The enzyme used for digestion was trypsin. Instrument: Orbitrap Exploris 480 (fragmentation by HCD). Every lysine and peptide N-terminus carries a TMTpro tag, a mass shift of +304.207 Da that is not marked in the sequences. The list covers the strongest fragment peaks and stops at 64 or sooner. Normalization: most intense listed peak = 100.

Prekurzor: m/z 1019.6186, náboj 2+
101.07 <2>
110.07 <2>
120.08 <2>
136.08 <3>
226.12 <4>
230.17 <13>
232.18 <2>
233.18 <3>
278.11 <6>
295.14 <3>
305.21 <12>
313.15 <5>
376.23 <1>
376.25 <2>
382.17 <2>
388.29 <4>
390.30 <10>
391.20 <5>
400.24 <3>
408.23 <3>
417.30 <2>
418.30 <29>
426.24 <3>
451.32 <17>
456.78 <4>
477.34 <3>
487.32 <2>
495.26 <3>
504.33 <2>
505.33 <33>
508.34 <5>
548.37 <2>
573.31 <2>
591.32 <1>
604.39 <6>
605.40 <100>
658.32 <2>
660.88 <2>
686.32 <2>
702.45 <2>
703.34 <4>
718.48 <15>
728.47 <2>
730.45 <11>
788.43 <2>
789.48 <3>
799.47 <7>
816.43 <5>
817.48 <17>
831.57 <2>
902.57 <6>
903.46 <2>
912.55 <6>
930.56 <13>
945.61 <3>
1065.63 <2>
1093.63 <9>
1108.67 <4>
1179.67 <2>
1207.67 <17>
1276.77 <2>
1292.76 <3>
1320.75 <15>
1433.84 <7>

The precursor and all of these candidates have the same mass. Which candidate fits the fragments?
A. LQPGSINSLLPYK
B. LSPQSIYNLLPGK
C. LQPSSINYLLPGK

B (LSPQSIYNLLPGK). Matched b and y ions: 2 for A, 16 for B and 13 for C.

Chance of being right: 0.99
Peak identities: 605.40 -> y3 | 505.33 -> b2 | 418.30 -> b1 | 817.48 -> b5 | 1207.67 -> b8 | 451.32 -> y1 | 1320.75 -> b9 | 718.48 -> y4 | 930.56 -> b6 | 305.21 -> whole tag | 730.45 -> b4 | 390.30 -> a1 | 1093.63 -> b7 | 799.47 -> b5-H2O | 1433.84 -> b10 | 912.55 -> b6-H2O | 902.57 -> a6 | 278.11 -> int. YN | 508.34 -> y2 | 313.15 -> int. SPQ | 391.20 -> int. IYN | 226.12 -> int. PQ | 703.34 -> int. PQSIYN | 1108.67 -> y7 | 789.48 -> a5 | 945.61 -> y6 | 136.08 -> imm(Y) | 477.34 -> a2 | 1292.76 -> a9 | 426.24 -> int. PQSI | 295.14 -> int. SPQ-H2O | 1179.67 -> a8 | 831.57 -> y5 | 702.45 -> a4 | 487.32 -> b2-H2O | 1065.63 -> a7 | 101.07 -> imm(Q)